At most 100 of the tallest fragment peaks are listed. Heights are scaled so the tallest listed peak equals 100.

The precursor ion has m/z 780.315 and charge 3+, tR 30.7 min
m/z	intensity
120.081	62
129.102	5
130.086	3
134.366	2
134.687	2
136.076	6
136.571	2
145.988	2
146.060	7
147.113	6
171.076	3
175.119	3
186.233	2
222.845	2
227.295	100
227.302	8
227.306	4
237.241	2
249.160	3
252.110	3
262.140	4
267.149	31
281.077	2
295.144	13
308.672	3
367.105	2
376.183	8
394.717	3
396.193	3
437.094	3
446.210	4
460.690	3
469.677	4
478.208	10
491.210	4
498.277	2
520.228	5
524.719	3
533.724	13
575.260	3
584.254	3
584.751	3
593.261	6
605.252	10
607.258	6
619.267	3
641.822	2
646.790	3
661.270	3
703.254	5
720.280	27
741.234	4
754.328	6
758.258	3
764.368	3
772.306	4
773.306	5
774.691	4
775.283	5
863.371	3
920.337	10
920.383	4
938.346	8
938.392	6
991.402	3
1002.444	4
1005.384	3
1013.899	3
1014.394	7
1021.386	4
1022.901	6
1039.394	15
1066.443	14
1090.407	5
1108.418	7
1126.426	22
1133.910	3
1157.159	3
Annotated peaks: 120.08 [imm F], 129.10 [y1-H2O], 130.09 [y1-NH3], 147.11 [y1], 252.11 [int. HN], 262.14 [y2], 267.15 [a2], 295.14 [b2], 376.18 [y3], 396.19 [b3], 460.69 [b8-H2O 2+], 469.68 [y7 2+], 491.21 [y4], 524.72 [b9-H2O 2+], 533.72 [b9 2+], 605.25 [y5], 607.26 [b10 2+], 703.25 [y6-NH3], 720.28 [y6], 920.34 [y7-H2O], 938.35 [y7], 1002.44 [b9-CH4SO], 1013.90 [y17-H2O 2+], 1014.39 [y17-NH3 2+], 1021.39 [y8-H2O], 1022.90 [y17 2+], 1039.39 [y8], 1066.44 [b9], 1108.42 [y9-H2O], 1126.43 [y9]
Leading candidate: FFTSHNGM(ox)QFSTW(diox)DNDNDK (85%); alternatively something else (15%)
Elemental formula: C100H135N27O37S; Cleavages seen: 12 of 18; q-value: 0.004; Organism: Homo sapiens; Measured neutral mass: 2337.923 Da

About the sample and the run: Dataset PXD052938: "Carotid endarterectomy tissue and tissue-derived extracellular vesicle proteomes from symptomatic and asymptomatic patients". The sample was sourced from Homo sapiens. Enzyme: trypsin. Precursors were fragmented using HCD; instrument: Orbitrap Exploris 480.